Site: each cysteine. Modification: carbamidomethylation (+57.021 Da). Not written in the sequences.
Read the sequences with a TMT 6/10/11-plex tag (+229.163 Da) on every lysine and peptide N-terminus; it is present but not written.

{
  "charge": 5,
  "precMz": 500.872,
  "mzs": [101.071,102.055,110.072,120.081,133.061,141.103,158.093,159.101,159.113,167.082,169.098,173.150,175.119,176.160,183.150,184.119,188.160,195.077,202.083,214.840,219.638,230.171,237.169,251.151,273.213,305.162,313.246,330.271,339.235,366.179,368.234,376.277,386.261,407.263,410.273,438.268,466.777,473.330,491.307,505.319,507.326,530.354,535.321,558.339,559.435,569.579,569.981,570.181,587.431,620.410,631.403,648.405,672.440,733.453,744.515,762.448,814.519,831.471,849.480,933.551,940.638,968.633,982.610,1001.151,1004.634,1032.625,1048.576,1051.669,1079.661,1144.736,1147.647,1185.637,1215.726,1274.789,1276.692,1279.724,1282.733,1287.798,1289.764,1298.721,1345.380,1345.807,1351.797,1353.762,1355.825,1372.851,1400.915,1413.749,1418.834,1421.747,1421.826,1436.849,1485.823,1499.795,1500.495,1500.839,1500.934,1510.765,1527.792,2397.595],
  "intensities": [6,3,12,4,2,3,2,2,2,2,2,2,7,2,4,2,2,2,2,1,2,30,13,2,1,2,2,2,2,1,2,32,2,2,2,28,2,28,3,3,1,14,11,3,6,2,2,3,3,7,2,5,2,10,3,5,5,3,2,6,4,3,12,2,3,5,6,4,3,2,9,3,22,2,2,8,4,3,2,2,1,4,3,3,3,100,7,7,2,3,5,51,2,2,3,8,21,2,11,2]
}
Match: HAPINSAQHLDNVDQTGPK (99%)
Formula: C102[13C]8H176N30[15N]2O34
Bond coverage: 15 of 18
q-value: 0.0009
Protein's organism: Homo sapiens
Order not fixed by the main ion series: A7-Q8, V13-Q15
Annotated peaks:
376.277,y1
473.330,y2
237.169,y2 2+
530.354,y3
631.403,y4
184.119,b1 2+
438.268,b2
219.638,b2 2+
535.321,b3
648.405,b4
762.448,b5
849.480,b6
1048.576,b8
1185.637,b9
1298.721,b10
1413.749,b11
1527.792,b12
831.471,b6-H2O
1510.765,b12-NH3
339.235,a1
410.273,a2
507.326,a3
620.410,a4
1499.795,a12
366.179,internal-HLD
101.071,imm Q
110.072,imm H
230.171,whole tag

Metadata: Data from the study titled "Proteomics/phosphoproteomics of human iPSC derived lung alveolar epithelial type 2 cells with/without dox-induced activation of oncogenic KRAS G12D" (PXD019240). Sample source (organism): Homo sapiens. Sample details: strain: iPSC line with NKX2-1 GFP and SFTPC tdTomato reporters; material: iPSC-derived alveolar epithelial type 2 cells; genotype: doxycycline-inducible KRAS G12D in AAVS1; extract: whole proteome; tmt mix: doxycycline vs vehicle. The proteins had been digested by trypsin. Spectra from Q Exactive HF-X. Multiply charged fragments may be listed at their singly charged m/z, since the data were charge-deconvoluted.